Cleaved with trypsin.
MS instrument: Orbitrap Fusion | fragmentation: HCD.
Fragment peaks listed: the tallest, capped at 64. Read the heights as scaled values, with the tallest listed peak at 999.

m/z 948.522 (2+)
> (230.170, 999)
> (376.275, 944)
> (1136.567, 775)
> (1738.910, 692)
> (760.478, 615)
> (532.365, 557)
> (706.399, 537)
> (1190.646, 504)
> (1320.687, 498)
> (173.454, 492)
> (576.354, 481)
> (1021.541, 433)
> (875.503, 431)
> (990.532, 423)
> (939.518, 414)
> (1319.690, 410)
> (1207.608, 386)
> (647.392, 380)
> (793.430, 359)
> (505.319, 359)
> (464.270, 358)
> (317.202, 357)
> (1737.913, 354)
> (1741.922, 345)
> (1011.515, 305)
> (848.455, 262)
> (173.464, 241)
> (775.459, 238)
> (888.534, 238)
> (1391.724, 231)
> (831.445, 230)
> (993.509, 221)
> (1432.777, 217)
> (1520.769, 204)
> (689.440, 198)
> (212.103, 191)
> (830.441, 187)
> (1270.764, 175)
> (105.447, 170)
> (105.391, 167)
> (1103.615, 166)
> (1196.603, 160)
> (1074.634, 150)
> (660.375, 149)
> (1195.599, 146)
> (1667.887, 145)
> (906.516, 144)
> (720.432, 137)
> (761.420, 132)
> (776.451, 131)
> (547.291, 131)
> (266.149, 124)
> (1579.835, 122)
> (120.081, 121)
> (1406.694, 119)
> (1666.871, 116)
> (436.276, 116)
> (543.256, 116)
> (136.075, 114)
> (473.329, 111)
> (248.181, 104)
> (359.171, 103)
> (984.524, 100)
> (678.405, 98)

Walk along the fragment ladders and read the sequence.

The 2+ precursor ion, m/z 948.522, has neutral mass 1895.029 Da.

y-ion series, C-terminus onward, starting at 19.018 (water plus a proton):
y1 376.275: +357.257 = K(+229.16)
y2 505.319: +129.044 = E
y3 576.354: +71.035 = A
y4 689.440: +113.086 = L/I
y5 760.478: +71.038 = A
y6 875.503: +115.025 = D
y7 990.532: +115.029 = D
y8 1103.615: +113.083 = L/I
y9 1190.646: +87.031 = S
y10 1319.690: +129.044 = E
y11 1432.777: +113.087 = L/I
y12 1579.835: +147.058 = F
Step from the last y ion to MH+: 316.20 = S with the terminal +229.16

For the b series, read from the N-terminus and start from a proton (1.007):
b1 317.202: +316.195 = S with the terminal +229.16
b2 464.270: +147.068 = F
b4 706.399: +242.129 = a gap that could be E + L/I
b5 793.430: +87.031 = S
b6 906.516: +113.086 = L/I
b7 1021.541: +115.025 = D
b8 1136.567: +115.026 = D
b9 1207.608: +71.041 = A
b10 1320.687: +113.079 = L/I
b11 1391.724: +71.037 = A
b12 1520.769: +129.045 = E
(MH+ - H2O) less the final b ion: 357.26 = K(+229.16)

The peptide comes out as [TMT6plex]-SFLESIDDALAEK[TMT6plex], calculated mass 1895.029 Da. The ladders do not distinguish L from I.

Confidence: 99%
Labelled peaks:
immonium F	120.081
intact tag	230.170
b1	317.202
y1	376.275
a2	436.276
b2	464.270
y2	505.319
y3	576.354
a4	678.405
y4	689.440
b4	706.399
y5	760.478
b5	793.430
y6	875.503
b6	906.516
precursor-H2O(2+)	939.518
y7	990.532
b7	1021.541
y8	1103.615
b8	1136.567
y9	1190.646
b9	1207.608
y10	1319.690
b10	1320.687
b11	1391.724
y11	1432.777
b12	1520.769
y12	1579.835